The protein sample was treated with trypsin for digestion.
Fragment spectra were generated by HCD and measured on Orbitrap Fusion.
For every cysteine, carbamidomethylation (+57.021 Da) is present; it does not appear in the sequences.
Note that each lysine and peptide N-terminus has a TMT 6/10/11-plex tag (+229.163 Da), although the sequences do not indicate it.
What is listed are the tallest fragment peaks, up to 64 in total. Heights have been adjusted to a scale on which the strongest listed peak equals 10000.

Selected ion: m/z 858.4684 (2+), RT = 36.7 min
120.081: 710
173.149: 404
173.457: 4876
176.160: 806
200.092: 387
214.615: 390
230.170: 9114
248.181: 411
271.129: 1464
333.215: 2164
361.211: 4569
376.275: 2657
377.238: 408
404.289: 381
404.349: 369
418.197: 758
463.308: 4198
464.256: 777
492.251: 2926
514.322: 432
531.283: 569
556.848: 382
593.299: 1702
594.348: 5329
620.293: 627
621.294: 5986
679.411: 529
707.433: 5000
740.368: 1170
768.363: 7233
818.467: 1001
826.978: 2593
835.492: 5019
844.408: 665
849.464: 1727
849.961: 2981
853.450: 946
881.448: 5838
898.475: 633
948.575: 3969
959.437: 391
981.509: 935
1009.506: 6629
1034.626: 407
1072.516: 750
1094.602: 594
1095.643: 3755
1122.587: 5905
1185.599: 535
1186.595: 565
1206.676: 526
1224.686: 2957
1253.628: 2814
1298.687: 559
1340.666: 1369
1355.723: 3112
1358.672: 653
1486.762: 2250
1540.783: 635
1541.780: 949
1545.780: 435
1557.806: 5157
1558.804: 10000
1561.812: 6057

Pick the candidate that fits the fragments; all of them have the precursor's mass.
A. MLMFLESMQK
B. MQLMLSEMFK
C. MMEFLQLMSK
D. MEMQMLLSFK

Answer: C

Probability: 0.99
Annotation: immonium F 120.081; tag ion 230.170; a1 333.215; b1 361.211; y1 376.275; y2 463.308; a2 464.256; b2 492.251; a3 593.299; y3 594.348; b3 621.294; y4 707.433; a4 740.368; b4 768.363; y5-NH3 818.467; y5 835.492; prec-H2O^2 849.464; prec-NH3^2 849.961; a5 853.450; b5 881.448; y6 948.575; a6 981.509; b6 1009.506; y7 1095.643; b7 1122.587; y8-H2O 1206.676; y8 1224.686; b8 1253.628; b9 1340.666; y9 1355.723